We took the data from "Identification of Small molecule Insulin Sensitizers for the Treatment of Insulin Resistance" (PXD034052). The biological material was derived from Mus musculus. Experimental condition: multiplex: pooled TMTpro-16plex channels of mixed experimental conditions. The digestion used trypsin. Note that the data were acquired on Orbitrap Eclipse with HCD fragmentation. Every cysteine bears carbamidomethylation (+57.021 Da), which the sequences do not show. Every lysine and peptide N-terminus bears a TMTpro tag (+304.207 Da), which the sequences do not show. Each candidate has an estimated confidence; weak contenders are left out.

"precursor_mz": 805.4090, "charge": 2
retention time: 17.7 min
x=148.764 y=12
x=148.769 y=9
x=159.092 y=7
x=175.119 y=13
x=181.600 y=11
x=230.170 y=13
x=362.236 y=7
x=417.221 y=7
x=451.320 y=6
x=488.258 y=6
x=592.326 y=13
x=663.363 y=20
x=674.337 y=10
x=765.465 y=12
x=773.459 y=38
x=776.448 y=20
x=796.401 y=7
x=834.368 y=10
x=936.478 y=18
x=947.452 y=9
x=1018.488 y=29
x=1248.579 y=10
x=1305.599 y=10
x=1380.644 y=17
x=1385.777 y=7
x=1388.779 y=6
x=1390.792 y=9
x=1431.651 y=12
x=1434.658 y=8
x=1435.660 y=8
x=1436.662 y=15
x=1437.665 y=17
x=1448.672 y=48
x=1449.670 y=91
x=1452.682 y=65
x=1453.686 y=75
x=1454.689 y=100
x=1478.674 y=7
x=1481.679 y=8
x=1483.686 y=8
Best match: GTEALCWAGGQR (near certain)
Theoretical neutral mass: 1608.8003 Da | Precursor mass error: +1.9 ppm | Backbone bonds with an ion: 8 of 11 | Precursor neutral mass: 1608.803 Da | Order not shown by the fragments: T2-E3, G9-Q11
Ions assigned:
- 159.092: imm. W
- 175.119: y1
- 362.236: b1
- 417.221: y4
- 488.258: y5
- 592.326: b3
- 663.363: b4
- 674.337: y6
- 776.448: b5
- 796.401: precursor-H2O^2
- 834.368: y7
- 936.478: b6
- 947.452: y8
- 1018.488: y9
- 1248.579: y11